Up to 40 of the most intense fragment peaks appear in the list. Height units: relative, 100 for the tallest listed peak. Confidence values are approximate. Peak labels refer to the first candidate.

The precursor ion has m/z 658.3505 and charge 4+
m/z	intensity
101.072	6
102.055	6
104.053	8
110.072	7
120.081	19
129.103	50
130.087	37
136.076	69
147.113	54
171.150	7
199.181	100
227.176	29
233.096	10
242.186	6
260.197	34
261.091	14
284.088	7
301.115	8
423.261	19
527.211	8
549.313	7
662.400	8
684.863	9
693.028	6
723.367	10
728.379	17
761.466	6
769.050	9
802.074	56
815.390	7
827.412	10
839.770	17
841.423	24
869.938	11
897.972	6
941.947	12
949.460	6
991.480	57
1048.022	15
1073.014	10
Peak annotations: y1 (147.113), y2 (260.197), y3 (423.261), y6 (723.367), y8 (949.460), y20^3 (769.050), y21^3 (802.074), y22^3 (839.770), b2 (227.176), y1-H2O (129.103), y1-NH3 (130.087), y2-H2O (242.186), a2 (199.181), int. GQD (301.115), int. PEGQD (527.211), imm(Q) (101.072), imm(E) (102.055), imm(Y) (136.076)
Best match: IIVNDRQLAC[+57.0215]ARIASPEGQDYLK
Estimated confidence: fairly confident
Modifications: carbamidomethylation on C10 | Formula: C113H188N34O36S | Bond coverage: 8 of 22 | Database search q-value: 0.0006 | Measured neutral mass: 2629.373 Da | Order not fixed by the main ion series: N4-S15, P16-E17, G18-D20

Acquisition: Material from Mus musculus was analysed. Sample conditions: fraction: SAX fraction pH 3. Enzyme: trypsin. The method of fragmentation was HCD.